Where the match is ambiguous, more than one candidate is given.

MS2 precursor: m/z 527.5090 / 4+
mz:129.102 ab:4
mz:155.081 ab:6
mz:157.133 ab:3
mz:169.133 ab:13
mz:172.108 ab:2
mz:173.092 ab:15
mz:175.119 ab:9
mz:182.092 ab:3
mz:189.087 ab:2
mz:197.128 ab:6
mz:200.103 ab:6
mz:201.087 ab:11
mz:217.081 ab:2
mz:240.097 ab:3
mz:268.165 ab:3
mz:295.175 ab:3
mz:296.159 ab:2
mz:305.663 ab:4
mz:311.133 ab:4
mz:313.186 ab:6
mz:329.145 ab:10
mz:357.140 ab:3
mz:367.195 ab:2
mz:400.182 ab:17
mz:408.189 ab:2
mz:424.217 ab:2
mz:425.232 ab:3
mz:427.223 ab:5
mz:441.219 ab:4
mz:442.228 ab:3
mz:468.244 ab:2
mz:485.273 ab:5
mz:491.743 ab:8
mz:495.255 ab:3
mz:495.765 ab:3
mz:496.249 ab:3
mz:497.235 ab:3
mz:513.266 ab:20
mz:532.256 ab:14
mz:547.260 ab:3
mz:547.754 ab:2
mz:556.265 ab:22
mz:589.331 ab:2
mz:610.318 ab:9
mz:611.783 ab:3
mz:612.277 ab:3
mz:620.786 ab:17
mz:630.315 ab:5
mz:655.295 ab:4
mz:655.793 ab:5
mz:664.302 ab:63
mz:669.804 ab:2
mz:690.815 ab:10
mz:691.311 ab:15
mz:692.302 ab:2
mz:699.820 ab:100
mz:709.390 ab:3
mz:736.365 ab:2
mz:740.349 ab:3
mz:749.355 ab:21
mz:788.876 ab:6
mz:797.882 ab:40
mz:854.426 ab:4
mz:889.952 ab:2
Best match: AEQALPVASEEEQQRHER (0.99)
Modified residues: none
Calculated mass: 2106.0090 Da
Explained intensity: 88%
Bond coverage: 13 of 17
Observed mass: 2106.007 Da
Peak labels: 169.133 (PV-CO internal); 172.108 (QA-CO internal); 173.092 (a2); 175.119 (y1); 189.087 (SE-CO internal); 197.128 (PV internal); 200.103 (QA internal); 201.087 (b2); 217.081 (SE internal); 268.165 (PVA internal); 311.133 (b3-H2O); 313.186 (QAL internal); 329.145 (b3); 400.182 (b4); 427.223 (y6 2+); 441.219 (y3); 442.228 (EQAL internal); 485.273 (a5); 491.743 (y7 2+); 495.255 (b5-H2O); 513.266 (b5); 532.256 (y13 3+); 547.260 (y8-H2O 2+); 547.754 (y8-NH3 2+); 556.265 (y8 2+); 610.318 (b6); 611.783 (y9-H2O 2+); 612.277 (y9-NH3 2+); 620.786 (y9 2+); 655.295 (y10-H2O 2+); 655.793 (y10-NH3 2+); 664.302 (y10 2+); 690.815 (y11-H2O 2+); 691.311 (y11-NH3 2+); 699.820 (y11 2+); 709.390 (b7); 740.349 (y12-H2O 2+); 749.355 (y12 2+); 788.876 (y13-H2O 2+); 797.882 (y13 2+); 854.426 (y14 2+)

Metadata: Recorded for this sample: run type: standard. How were the ions fragmented? By HCD. Sample: chemically synthesised peptides.